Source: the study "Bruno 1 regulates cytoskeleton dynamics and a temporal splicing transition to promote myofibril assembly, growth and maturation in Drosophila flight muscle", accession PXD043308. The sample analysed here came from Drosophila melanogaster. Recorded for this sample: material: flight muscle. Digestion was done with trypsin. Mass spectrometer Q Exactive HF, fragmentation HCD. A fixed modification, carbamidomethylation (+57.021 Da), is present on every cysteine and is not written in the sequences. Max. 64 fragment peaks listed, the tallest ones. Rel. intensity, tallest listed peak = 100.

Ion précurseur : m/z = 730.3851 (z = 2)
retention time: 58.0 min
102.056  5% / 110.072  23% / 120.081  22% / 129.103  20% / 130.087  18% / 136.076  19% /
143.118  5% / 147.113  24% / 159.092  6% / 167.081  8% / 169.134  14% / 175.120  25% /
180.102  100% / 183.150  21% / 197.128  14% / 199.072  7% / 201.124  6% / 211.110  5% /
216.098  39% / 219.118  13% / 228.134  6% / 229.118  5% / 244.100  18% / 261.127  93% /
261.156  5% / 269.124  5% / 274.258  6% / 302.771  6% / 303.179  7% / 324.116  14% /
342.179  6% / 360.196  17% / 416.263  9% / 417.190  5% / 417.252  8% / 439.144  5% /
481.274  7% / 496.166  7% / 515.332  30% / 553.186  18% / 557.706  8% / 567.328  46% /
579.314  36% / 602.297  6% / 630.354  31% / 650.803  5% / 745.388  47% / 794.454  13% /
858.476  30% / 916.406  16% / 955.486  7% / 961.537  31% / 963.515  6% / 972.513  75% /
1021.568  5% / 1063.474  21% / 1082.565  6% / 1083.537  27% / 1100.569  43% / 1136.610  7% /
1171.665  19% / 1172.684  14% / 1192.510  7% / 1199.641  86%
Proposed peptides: {"IM[Oxidation]VQNIDDVLQR": "99%"}
Formula: C61H106N18O21S; Monoisotopic mass: 1458.7501 Da; Precursor error: +3.8 ppm; Explained intensity: 46%; Cleavages seen: 10 of 11; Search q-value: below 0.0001; Source protein: Secretory 22, isoform B (Sec22, M9PGI6); Organism: Drosophila melanogaster; Neutral mass: 1458.756 Da; Order taken from the database: I1-M2
What each peak is:
m/z 175.120: y1
m/z 197.128: b2-CH4SO
m/z 201.124: ID-CO internal
m/z 228.134: VQ internal
m/z 229.118: ID internal
m/z 261.127: b2
m/z 303.179: y2
m/z 342.179: VQN internal
m/z 360.196: b3
m/z 416.263: y3
m/z 515.332: y4
m/z 602.297: b5
m/z 630.354: y5
m/z 745.388: y6
m/z 858.476: y7
m/z 955.486: y8-NH3
m/z 972.513: y8
m/z 1082.565: y9-H2O
m/z 1083.537: y9-NH3
m/z 1100.569: y9
m/z 1199.641: y10